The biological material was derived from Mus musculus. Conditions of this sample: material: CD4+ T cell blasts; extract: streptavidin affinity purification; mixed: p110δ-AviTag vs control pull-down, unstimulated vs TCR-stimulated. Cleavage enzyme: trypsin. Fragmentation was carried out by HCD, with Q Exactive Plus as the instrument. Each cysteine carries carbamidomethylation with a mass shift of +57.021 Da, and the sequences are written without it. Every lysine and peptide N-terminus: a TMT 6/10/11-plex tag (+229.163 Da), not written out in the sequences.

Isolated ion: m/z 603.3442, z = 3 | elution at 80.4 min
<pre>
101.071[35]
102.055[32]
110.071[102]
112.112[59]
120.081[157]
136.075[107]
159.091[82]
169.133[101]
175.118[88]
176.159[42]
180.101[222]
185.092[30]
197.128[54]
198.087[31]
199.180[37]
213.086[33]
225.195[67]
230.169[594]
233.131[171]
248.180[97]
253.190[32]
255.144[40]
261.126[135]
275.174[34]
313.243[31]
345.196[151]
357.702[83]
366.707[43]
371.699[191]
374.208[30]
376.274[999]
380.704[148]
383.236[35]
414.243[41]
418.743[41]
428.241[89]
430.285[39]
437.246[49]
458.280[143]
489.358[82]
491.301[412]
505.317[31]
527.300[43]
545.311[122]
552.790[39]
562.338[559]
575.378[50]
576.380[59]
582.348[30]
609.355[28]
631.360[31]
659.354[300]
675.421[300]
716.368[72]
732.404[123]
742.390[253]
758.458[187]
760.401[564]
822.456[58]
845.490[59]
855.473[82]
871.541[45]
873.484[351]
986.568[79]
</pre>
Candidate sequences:
1. DISNTLIM(ox)LADK (99%)
PTMs: oxidation on M8
Monoisotopic mass: 1807.0167 Da
Error: -3.3 ppm
Bonds covered: 11 of 11
Protein: Metastasis-associated protein MTA3 (Mta3, Q924K8)
Location: 50-61
Protein's organism: Mus musculus
Order taken from the database: none
Labelled peaks: 376.274 y(1), 491.301 y(2), 562.338 y(3), 675.421 y(4), 822.456 y(5), 345.196 b(1), 458.280 b(2), 545.311 b(3), 659.354 b(4), 760.401 b(5), 873.484 b(6), 986.568 b(7), 758.458 y(5)-CH4SO, 871.541 y(6)-CH4SO, 527.300 b(3)-H2O, 742.390 b(5)-H2O, 855.473 b(6)-H2O, 430.285 a(2), 631.360 a(4), 732.404 a(5), 845.490 a(6), 233.131 internal IM(ox)-CO, 261.126 internal IM(ox), 374.208 internal LIM(ox), 230.169 cleaved tag